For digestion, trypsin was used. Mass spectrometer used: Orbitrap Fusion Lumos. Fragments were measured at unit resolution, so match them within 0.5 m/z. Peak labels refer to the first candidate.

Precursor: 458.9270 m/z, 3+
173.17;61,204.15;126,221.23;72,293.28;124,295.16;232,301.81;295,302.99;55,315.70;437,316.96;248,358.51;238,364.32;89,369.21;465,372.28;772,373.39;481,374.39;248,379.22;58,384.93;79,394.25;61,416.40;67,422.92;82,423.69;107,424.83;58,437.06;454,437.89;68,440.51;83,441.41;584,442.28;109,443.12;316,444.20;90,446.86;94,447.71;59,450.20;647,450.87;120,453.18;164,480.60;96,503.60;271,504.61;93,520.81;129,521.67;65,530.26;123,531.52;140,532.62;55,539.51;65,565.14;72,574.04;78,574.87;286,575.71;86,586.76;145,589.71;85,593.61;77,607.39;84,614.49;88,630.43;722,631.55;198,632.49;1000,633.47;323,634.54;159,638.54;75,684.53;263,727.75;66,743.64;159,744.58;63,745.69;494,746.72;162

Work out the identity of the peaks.
204.15 [y2+], 315.70 [b5++], 316.96 [y6++], 372.28 [b6++], 416.40 [y4+], 422.92 [y8++], 437.06 [b7++], 453.18 [precursor-H2O+++], 480.60 [b8++], 503.60 [y5+], 504.61 [y5+ iso1], 530.26 [b9++], 531.52 [b4+], 532.62 [b4+ iso1], 586.76 [b10++], 630.43 [b5+], 631.55 [b5+ iso1], 632.49 [y6+], 633.47 [y6+ iso1], 743.64 [b6+], 744.58 [b6+ iso1], 745.69 [y7+], 746.72 [y7+ iso1]

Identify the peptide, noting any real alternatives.
* TKDWVIESVLGK: high

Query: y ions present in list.
y2, y4, y5, y6, y7 and y8.